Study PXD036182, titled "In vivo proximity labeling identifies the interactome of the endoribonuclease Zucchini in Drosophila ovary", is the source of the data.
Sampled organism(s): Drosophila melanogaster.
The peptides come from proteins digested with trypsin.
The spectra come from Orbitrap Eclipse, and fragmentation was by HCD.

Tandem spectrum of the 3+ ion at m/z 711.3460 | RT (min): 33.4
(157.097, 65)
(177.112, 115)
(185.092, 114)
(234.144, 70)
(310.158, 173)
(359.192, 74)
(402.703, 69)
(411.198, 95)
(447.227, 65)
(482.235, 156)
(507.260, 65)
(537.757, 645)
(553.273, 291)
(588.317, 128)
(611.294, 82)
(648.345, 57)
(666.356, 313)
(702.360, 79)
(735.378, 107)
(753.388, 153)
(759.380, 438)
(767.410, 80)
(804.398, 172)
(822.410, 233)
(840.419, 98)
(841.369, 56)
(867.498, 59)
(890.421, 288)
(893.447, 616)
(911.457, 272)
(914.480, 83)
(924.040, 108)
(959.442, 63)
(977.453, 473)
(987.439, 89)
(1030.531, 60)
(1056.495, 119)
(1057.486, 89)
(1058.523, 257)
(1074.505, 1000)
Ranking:
  SSVHAALSSAFPSMGNK(bio)SK [90%]
Mods: biotinylation on K17
Molecular formula: C91H146N26O29S2
Protein: Kismet, isoform C (kis, B7Z002)
Location: 4274-4292
Protein's organism: Drosophila melanogaster
Neutral mass: 2131.016 Da
Ions assigned:
ion	m/z
int(PS-CO)	157.097
int(PS)	185.092
y2	234.144
int(ALSS)	359.192
b4	411.198
b10-H2O^2	447.227
b5	482.235
y8^2	537.757
b6	553.273
y3	588.317
y9^2	611.294
b7-H2O	648.345
b7	666.356
y4	702.360
b8-H2O	735.378
b8	753.388
y5	759.380
b9-H2O	822.410
b9	840.419
int(PSMGNK(bio))	841.369
y6	890.421
b10-H2O	893.447
b10	911.457
y7-H2O	959.442
y7	977.453
a11	1030.531
y8-H2O	1056.495
y8-NH3	1057.486
b11	1058.523
y8	1074.505